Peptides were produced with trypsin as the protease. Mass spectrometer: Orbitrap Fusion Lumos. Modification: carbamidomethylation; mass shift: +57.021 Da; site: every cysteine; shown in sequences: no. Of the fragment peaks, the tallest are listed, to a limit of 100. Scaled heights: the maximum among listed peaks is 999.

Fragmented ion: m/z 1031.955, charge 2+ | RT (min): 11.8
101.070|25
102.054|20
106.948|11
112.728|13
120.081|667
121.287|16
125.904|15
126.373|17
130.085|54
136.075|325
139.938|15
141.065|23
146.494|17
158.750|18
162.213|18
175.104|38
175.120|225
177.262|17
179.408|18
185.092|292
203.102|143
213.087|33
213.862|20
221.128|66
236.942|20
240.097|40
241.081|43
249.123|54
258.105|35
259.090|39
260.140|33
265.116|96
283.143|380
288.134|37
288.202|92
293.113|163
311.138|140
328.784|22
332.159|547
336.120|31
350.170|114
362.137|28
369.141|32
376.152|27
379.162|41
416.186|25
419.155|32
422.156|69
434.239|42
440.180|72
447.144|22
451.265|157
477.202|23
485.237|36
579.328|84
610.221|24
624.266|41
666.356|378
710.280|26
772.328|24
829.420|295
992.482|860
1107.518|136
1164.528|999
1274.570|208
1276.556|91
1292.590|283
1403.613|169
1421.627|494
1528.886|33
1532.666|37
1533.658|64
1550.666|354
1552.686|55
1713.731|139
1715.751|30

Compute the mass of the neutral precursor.
Mass (neutral) 2061.895 Da, computed as (m/z − 1.00728) × 2.

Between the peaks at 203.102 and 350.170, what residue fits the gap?
The residue matching the gap of 147.068 is phenylalanine (F), residue mass 147.068.

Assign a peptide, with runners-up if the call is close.
TTFYEEQGDYYSQYIR (confidence 0.99)

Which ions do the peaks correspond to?
mz,ion
101.070,imm(Q)
102.054,imm(E)
120.081,imm(F)
136.075,imm(Y)
175.120,y1+
185.092,b2-H2O+
203.102,b2+
221.128,internal TF-CO
241.081,internal EE-H2O
249.123,internal TF
259.090,internal EE
265.116,internal YE-CO
283.143,internal FY-CO
288.202,y2+
293.113,internal YE
311.138,internal FY
332.159,b3-H2O+
336.120,internal GDY
350.170,b3+
379.162,internal YSQ
422.156,internal YEE
434.239,y3-NH3+
440.180,internal FYE
451.265,y3+
579.328,y4+
624.266,b5-H2O+
666.356,y5+
829.420,y6+
992.482,y7+
1107.518,y8+
1164.528,y9+
1274.570,y10-H2O+
1292.590,y10+
1403.613,y11-H2O+
1421.627,y11+
1532.666,y12-H2O+
1533.658,y12-NH3+
1550.666,y12+
1713.731,y13+

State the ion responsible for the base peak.
m/z 1164.528 corresponds to y9+, i.e. the last 9 residues (GDYYSQYIR), charge 1+.

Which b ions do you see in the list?
b2 and b3.

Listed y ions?
y1, y2, y3, y4, y5, y6, y7, y8, y9, y10, y11, y12 and y13.